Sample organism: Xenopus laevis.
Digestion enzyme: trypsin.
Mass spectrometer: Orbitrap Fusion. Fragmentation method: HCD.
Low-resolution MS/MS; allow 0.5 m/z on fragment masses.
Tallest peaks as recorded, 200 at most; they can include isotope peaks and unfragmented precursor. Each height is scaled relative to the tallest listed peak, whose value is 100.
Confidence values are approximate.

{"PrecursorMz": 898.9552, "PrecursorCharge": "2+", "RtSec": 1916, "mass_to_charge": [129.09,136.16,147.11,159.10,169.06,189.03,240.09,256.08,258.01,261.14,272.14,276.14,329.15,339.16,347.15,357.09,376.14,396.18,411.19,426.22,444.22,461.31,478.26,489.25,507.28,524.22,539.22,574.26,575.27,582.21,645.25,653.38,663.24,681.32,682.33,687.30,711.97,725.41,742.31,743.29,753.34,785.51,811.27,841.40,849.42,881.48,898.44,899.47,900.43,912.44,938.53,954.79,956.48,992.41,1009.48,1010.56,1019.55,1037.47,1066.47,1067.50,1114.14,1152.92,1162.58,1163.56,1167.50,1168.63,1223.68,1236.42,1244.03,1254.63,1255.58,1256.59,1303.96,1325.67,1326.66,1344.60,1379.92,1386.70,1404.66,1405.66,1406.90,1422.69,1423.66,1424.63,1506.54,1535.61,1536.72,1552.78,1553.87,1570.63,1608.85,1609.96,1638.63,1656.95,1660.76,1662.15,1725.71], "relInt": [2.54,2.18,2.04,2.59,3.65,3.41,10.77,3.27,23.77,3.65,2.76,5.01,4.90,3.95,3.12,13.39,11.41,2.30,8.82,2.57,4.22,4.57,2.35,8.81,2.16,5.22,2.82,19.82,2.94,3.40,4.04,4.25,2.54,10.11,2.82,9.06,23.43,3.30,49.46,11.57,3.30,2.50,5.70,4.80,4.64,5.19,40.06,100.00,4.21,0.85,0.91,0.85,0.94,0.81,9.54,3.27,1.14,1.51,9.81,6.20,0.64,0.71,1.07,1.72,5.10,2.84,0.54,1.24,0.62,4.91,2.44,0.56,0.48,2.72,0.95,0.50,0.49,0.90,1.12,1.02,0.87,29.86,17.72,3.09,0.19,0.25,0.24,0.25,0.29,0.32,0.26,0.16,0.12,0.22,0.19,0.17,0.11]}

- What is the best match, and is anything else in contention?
  #1 STSVPASTGPAVPAPTDNK | very strong, 99%

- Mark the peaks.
  129.09	y1-H2O+
147.11	y1+
189.03	b2+
258.01	b3-H2O+
261.14	y2+
276.14	b3+
347.15	a4+
357.09	b4-H2O+
376.14	y3+
444.22	a5+
574.26	y5+
575.27	y5+ iso1
645.25	y6+
663.24	y14++
711.97	y15++
725.41	y7-NH3+
742.31	y7+
743.29	y7+ iso1
841.40	y8+
1009.48	y10+
1010.56	y10+ iso1
1037.47	b12-H2O+
1066.47	y11+
1067.50	y11+ iso1
1167.50	y12+
1168.63	y12+ iso1
1254.63	y13+
1255.58	y13+ iso1
1325.67	y14+
1326.66	y14+ iso1
1404.66	y15-H2O+
1422.69	y15+
1423.66	y15+ iso1

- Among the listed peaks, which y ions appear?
  y1, y2, y3, y5, y6, y7, y8, y10, y11, y12, y13, y14 and y15.